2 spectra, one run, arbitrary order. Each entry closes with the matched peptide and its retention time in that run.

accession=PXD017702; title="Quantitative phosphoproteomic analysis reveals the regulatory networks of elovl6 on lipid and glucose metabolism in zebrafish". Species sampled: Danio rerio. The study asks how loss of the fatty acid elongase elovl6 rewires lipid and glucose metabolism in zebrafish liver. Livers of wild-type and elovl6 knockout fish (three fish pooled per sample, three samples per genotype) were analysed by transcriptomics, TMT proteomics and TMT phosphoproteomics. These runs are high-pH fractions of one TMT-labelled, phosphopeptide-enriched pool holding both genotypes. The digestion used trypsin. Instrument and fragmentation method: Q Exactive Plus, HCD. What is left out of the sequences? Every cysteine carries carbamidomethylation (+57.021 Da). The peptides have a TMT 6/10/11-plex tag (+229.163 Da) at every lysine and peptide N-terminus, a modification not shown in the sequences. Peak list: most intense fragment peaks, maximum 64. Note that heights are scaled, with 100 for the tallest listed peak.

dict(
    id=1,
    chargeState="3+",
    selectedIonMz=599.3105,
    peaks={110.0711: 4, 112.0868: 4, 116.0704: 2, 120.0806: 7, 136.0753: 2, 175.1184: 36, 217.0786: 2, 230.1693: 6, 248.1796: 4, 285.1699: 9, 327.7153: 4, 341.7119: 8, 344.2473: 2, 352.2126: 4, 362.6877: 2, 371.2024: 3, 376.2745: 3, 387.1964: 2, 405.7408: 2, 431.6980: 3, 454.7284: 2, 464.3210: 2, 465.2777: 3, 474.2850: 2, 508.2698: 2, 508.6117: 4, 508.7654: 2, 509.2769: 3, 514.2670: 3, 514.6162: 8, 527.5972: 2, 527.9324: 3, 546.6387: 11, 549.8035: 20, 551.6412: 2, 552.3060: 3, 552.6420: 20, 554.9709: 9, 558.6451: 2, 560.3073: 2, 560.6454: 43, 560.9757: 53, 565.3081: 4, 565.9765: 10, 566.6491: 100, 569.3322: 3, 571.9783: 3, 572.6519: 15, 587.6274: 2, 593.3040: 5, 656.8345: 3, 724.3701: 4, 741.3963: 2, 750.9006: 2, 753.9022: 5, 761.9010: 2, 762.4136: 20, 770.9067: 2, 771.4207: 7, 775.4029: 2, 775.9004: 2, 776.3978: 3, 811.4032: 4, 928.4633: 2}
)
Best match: RNS[Phospho]IAGFPTRPDR
Chance of being right: 0.99
Identified fragments: 175.1184 y1 | 387.1964 y3 | 741.3963 y6 | 371.2024 y6++ | 508.7654 y9++ | 565.3081 y10++ | 454.7284 b6++ | 811.4032 b12++ | 724.3701 y6-NH3 | 362.6877 y6-NH3++ | 928.4633 y8-NH3 | 656.8345 y12-H3PO4++ | 569.3322 b3-H3PO4 | 285.1699 b3-H3PO4++ | 341.7119 b4-H3PO4++ | 405.7408 b6-H3PO4++ | 762.4136 b12-H3PO4++ | 566.6491 precursor-H3PO4+++ | 593.3040 precursor-H2O+++ | 112.0868 imm R-NH3 | 120.0806 imm F | 230.1693 cleaved tag
Eluted at 23.7 min

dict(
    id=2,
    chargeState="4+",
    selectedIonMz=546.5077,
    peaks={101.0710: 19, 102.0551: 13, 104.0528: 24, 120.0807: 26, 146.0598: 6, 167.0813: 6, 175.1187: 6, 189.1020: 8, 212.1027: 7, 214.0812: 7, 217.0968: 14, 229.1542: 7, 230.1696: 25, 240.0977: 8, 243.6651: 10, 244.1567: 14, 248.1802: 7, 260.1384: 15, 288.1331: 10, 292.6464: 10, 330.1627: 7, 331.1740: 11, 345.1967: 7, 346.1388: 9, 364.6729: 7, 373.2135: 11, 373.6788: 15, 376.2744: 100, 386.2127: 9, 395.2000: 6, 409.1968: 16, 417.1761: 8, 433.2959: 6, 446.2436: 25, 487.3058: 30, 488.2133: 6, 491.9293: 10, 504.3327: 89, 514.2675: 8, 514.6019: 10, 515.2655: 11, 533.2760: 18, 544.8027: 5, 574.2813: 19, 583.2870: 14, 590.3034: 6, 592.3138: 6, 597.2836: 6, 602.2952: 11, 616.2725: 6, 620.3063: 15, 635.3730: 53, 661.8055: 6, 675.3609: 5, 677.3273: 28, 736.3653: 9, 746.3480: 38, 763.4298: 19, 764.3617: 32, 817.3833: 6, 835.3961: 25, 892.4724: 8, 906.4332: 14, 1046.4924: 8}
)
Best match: DTSSGSAAAS[Phospho]FEQMQK
Chance of being right: 0.99
Identified fragments: 376.2744 y1 | 504.3327 y2 | 635.3730 y3 | 763.4298 y4 | 892.4724 y5 | 345.1967 b1 | 446.2436 b2 | 533.2760 b3 | 620.3063 b4 | 677.3273 b5 | 764.3617 b6 | 835.3961 b7 | 906.4332 b8 | 487.3058 y2-NH3 | 244.1567 y2-NH3++ | 590.3034 y8-H3PO4++ | 515.2655 b3-H2O | 602.2952 b4-H2O | 746.3480 b6-H2O | 817.3833 b7-H2O | 1046.4924 b10-H3PO4 | 592.3138 a4 | 736.3653 a6 | 101.0710 imm Q | 102.0551 imm E | 104.0528 imm M | 120.0807 imm F | 230.1696 cleaved tag
Eluted at 31.0 min